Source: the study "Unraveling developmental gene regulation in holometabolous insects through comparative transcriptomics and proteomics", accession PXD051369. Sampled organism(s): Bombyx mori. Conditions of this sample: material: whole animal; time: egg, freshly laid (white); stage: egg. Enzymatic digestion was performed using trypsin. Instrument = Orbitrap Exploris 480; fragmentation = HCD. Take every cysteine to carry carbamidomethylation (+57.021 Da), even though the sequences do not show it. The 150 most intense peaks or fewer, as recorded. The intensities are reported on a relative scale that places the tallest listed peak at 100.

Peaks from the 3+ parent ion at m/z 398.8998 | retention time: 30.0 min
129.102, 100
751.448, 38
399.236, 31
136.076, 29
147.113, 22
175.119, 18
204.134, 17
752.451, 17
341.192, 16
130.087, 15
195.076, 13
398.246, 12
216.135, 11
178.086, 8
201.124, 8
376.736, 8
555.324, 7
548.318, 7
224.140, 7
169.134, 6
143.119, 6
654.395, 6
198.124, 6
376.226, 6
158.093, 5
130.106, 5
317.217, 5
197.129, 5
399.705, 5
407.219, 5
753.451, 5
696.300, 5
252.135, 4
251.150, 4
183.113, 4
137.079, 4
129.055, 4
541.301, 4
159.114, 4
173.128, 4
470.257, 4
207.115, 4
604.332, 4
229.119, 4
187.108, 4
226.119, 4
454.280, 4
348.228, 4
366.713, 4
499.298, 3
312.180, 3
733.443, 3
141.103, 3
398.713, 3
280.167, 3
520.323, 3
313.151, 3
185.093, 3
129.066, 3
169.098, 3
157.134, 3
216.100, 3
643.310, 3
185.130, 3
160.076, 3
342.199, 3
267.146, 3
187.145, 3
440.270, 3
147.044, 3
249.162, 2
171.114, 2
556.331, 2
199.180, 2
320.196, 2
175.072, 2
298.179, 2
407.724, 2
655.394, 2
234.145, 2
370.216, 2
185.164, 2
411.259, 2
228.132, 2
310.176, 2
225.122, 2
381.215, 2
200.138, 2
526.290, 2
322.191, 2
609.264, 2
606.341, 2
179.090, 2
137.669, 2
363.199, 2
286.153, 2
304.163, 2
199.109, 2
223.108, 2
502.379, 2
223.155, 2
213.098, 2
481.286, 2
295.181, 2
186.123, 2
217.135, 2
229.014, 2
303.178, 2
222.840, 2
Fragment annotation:
147.113 → y1 +K
204.134 → y2 +G
341.192 → y3 +H
454.280 → y4 +L
555.324 → y5 +T
654.395 → y6 +V
751.448 → y7 +P
376.226 → y7++
440.270 → y8++ +K
229.119 → b2 +LD
541.301 → b5 +SKP
129.102 → y1-H2O
130.087 → y1-NH3
186.123 → y2-H2O
187.108 → y2-NH3
733.443 → y7-H2O
312.180 → b6-NH3++
201.124 → a2
280.167 → int PVT-H2O
298.179 → int PVT
411.259 → int PVTL
548.318 → int PVTLH
130.106 → y1-H2O isotope
342.199 → y3 isotope
556.331 → y5 isotope
655.394 → y6 isotope
752.451 → y7 isotope
753.451 → y7 2nd isotope
Top hit: LDSKPVTLHGK
How sure: secure, 99%
PTMs: none
Theoretical neutral mass: 1193.6768 Da
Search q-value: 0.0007
Protein match: BOS complex subunit NCLN (A0A8R1WPS8)
Species: Bombyx mori
Neutral mass: 1193.678 Da
Order taken from the database: L1-D2